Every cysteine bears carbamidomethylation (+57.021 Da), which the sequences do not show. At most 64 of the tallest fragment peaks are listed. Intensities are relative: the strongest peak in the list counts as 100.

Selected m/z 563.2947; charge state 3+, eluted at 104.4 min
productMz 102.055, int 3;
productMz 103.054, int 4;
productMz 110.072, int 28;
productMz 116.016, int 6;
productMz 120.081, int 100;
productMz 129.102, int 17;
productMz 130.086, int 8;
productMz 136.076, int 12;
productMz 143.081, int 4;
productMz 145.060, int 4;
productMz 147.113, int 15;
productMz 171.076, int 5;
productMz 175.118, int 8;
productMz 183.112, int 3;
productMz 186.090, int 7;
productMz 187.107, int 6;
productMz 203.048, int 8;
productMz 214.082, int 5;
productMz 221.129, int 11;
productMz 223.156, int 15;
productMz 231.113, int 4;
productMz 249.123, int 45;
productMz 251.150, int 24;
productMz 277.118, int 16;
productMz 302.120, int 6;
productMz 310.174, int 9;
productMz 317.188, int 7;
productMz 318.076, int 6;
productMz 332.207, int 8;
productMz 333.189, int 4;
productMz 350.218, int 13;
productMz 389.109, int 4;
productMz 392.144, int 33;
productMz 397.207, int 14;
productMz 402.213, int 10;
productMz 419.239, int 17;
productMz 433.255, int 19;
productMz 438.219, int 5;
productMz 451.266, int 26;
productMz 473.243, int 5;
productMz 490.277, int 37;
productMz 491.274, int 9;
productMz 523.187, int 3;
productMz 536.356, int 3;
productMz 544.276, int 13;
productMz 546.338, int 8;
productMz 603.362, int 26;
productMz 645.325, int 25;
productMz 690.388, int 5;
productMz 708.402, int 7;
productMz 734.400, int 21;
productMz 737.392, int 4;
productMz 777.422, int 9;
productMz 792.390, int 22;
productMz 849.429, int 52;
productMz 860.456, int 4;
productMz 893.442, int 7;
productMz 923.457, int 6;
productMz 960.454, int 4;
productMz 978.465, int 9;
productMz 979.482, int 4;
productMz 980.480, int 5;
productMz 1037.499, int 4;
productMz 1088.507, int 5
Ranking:
1) HLVTLSGSTFTFSYK (confidence 0.99)
Modifications: none | Formula: C79H118N18O23 | Explained intensity: 59% | Backbone bonds with an ion: 12 of 14 | Source protein: 3 beta-hydroxysteroid dehydrogenase/Delta 5-->4-isomerase type 2 (Hsd3b2, P26149) | Stretches of unproven order: H1-L2, L5-S6
Labelled peaks: 110.072 = H immonium; 120.081 = F immonium; 129.102 = y1-H2O; 130.086 = y1-NH3; 136.076 = Y immonium; 145.060 = SG internal; 147.113 = y1; 221.129 = TF-CO internal; 223.156 = a2; 231.113 = TF-H2O internal; 249.123 = TF internal; 251.150 = b2; 310.174 = y2; 317.188 = b6-H2O^2; 332.207 = b3-H2O; 350.218 = b3; 397.207 = y3; 433.255 = b4-H2O; 438.219 = y7-H2O^2; 451.266 = b4; 544.276 = y4; 546.338 = b5-H2O; 645.325 = y5; 690.388 = b7-H2O; 708.402 = b7; 777.422 = b8-H2O; 792.390 = y6; 893.442 = y7; 980.480 = y8; 1037.499 = y9
Likely also present: FEDMIAPFR, 2+, precursor 563.27. Ions: 175.118 = y1; 277.118 = b2; 392.144 = b3; 419.239 = y3; 490.277 = y4; 523.187 = b4; 603.362 = y5; 734.400 = y6; 849.429 = y7; 978.465 = y8

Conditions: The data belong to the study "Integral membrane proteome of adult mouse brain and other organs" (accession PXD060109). The sample comes from Mus musculus. Sample conditions: genotype: wild type; material: kidney; extract: integral membrane fraction (carbonate-extracted); time: adult. Enzyme used for proteolysis: trypsin.